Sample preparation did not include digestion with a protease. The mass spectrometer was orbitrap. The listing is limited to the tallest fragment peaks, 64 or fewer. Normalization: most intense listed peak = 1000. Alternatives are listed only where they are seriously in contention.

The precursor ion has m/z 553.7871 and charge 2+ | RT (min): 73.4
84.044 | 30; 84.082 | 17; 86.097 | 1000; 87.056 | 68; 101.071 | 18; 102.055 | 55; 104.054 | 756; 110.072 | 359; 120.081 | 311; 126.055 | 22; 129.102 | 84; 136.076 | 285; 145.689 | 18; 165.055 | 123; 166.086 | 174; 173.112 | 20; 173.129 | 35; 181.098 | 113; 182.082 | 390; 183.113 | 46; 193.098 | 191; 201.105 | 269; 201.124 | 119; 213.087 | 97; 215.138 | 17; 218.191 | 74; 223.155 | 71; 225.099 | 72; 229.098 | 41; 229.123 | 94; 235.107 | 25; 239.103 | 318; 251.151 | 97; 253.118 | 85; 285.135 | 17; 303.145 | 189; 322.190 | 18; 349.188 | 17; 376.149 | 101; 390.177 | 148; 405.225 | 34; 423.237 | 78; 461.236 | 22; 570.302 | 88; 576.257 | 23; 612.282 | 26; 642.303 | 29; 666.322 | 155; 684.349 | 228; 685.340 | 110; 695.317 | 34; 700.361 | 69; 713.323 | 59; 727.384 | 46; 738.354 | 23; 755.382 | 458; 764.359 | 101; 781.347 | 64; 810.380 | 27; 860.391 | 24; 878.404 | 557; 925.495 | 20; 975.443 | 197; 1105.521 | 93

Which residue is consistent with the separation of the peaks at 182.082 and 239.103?
That is a gap of 57.021, so it matches glycine (G) (residue mass 57.021).

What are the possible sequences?
HIATFNALGY - firm, 99%

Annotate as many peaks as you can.
86.10 → L/I immonium
87.06 → N immonium
110.07 → H immonium
120.08 → F immonium
136.08 → Y immonium
182.08 → y1
223.16 → a2
239.10 → y2
251.15 → b2
322.19 → b3
405.23 → b4-H2O
423.24 → b4
570.30 → b5
684.35 → b6
738.35 → b7-NH3
755.38 → b7
925.50 → b9

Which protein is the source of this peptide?
NudC domain-containing protein 1 (NUDCD1, Q96RS6), residues 479 to 488.

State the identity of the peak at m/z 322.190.
What appears at m/z 322.190 is b3, namely the first 3 residues (HIA), charge 1+.